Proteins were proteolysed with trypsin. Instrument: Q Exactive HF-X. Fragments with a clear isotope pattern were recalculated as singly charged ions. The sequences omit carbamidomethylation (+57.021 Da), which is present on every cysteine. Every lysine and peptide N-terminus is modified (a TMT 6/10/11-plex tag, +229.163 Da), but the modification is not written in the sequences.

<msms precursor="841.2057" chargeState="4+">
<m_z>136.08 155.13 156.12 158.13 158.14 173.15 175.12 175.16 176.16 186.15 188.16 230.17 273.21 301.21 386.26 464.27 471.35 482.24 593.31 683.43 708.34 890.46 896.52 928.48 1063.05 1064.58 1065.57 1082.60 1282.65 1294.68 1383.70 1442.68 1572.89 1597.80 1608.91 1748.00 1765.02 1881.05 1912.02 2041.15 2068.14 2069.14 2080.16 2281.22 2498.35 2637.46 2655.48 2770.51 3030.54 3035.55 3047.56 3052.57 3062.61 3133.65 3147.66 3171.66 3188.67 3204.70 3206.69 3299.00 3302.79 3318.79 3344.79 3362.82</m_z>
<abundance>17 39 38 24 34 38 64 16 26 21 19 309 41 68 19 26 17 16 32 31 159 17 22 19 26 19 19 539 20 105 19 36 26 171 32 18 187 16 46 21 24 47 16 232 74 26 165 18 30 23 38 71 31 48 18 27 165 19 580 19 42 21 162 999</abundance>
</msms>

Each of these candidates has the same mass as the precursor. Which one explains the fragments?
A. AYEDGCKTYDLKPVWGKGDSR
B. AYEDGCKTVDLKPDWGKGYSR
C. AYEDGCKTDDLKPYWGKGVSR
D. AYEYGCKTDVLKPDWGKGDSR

Option B.

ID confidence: secure, 99%
Ion assignments:
1082.60: y7
230.17: cleaved tag
1765.02: y11
1597.80: b10
708.34: b4
1294.68: y9
301.21: b1
175.12: y1
2069.14: b12 M+1
273.21: a1
593.31: b3
683.43: DLKP internal
2637.46: y17-NH3
464.27: b2
2068.14: b12
896.52: y6
1282.65: b7
1383.70: b8
1065.57: y7-NH3
1064.58: y7-H2O
1748.00: y11-NH3
136.08: imm(Y)
482.24: y4
2080.16: y14